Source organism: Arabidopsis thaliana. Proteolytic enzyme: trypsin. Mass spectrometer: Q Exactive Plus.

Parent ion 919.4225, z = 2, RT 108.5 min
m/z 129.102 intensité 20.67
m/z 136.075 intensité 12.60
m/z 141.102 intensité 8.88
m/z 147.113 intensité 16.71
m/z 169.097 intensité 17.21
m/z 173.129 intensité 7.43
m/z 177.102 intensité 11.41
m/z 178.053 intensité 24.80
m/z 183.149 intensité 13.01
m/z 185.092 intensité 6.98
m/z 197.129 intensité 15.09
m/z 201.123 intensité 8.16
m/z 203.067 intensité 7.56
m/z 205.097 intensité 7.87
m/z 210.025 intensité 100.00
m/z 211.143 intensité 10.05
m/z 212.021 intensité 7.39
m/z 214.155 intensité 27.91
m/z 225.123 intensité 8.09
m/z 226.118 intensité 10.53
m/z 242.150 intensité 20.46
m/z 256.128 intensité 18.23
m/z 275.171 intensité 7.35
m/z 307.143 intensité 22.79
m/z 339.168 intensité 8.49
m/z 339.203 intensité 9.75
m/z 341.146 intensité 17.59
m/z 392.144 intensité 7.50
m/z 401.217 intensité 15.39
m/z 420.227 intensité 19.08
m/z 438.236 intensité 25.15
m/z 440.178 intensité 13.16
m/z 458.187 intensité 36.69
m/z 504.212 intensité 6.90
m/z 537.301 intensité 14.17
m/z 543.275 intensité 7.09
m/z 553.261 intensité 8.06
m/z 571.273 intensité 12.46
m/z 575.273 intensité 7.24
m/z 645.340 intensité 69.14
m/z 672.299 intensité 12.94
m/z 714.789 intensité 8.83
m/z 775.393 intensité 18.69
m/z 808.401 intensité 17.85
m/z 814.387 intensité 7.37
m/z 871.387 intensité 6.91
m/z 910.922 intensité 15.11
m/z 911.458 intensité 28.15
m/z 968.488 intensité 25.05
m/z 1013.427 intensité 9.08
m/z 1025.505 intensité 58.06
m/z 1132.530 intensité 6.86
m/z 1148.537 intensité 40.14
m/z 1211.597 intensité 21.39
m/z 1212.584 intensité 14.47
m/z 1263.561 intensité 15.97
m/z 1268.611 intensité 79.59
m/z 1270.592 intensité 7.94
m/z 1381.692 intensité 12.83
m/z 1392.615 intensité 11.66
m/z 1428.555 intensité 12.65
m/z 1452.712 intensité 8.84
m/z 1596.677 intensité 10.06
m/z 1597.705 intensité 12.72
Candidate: QLGFEDPNEYPQLC[Carbamidomethyl]K
Assignment confidence: 0.99
Mods: carbamidomethylation on C14
Chemical formula: C81H120N20O27S
Theoretical neutral mass: 1836.8352 Da
Mass error: -2.6 ppm
Matched intensity: 33%
Stretches of unproven order: Q1-L2, G3-F4, P7-E9, P11-Q12
Peaks accounted for:
* 147.113 = y1
* 307.143 = y2
* 420.227 = y3
* 645.340 = y5
* 808.401 = y6
* 1148.537 = y9
* 1263.561 = y10
* 1392.615 = y11
* 242.150 = b2
* 129.102 = y1-H2O
* 225.123 = b2-NH3
* 672.299 = b6-H2O
* 1013.427 = b9-NH3
* 214.155 = a2
* 910.922 = parent-NH3++
* 339.203 = int PQL
* 341.146 = int PNE
* 392.144 = int FED
* 504.212 = int PNEY
* 136.075 = Y immonium